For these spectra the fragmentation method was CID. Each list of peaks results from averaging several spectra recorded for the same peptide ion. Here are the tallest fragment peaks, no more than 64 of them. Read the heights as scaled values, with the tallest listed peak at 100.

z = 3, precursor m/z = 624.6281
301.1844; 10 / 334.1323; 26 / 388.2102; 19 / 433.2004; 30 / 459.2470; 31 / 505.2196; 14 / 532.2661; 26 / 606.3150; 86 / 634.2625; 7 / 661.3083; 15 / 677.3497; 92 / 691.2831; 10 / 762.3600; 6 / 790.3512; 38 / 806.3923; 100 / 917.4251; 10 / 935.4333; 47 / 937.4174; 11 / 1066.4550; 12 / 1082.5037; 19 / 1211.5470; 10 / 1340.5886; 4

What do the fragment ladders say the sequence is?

Charge 3+ and m/z 624.6281 put the neutral mass of the precursor at 1870.862 Da.

y ions, from the C-terminus, starting at water plus a proton (19.018):
y(n) 301.1844: +282.1666 = an unresolved gap
y(n) 388.2102: +87.0258 = S
y(n) 459.2470: +71.0368 = A
y(n) 606.3150: +147.0680 = F
y(n) 677.3497: +71.0347 = A
y(n) 806.3923: +129.0426 = E
y(n) 935.4333: +129.0410 = E
y(n) 1082.5037: +147.0704 = F
y(n) 1211.5470: +129.0433 = E
y(n) 1340.5886: +129.0416 = E
Subtract the last y ion from the whole peptide (MH+): 531.28 = an unresolved gap

b ladder as read from the N-terminus, with a proton (1.007) as the base:
b(n) 334.1323: +333.1250 = a gap consistent with M(+15.99) + W
b(n) 433.2004: +99.0681 = V
b(n) 532.2661: +99.0657 = V
b(n) 661.3083: +129.0422 = E
b(n) 790.3512: +129.0429 = E
b(n) 937.4174: +147.0662 = F
b(n) 1066.4550: +129.0376 = E

That gives <333.1250>VVEEFEEAFAS<282.1666>; these steps do not settle the rest.

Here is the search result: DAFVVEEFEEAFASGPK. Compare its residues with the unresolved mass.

Gap 333.1250 -> DAF (333.132)
Gap 282.1666 -> GPK (282.169)
Whole peptide: calculated 1870.863 Da, measured 1870.862.

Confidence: very strong
Peak labels:
mz,ion
301.1844,y_3+
334.1323,b_3+
388.2102,y_4+
433.2004,b_4+
459.2470,y_5+
505.2196,internal VEEF
532.2661,b_5+
606.3150,y_6+
661.3083,b_6+
677.3497,y_7+
762.3600,a_7+
790.3512,b_7+
806.3923,y_8+
917.4251,y_9-H2O+
935.4333,y_9+
937.4174,b_8+
1066.4550,b_9+
1082.5037,y_10+
1211.5470,y_11+
1340.5886,y_12+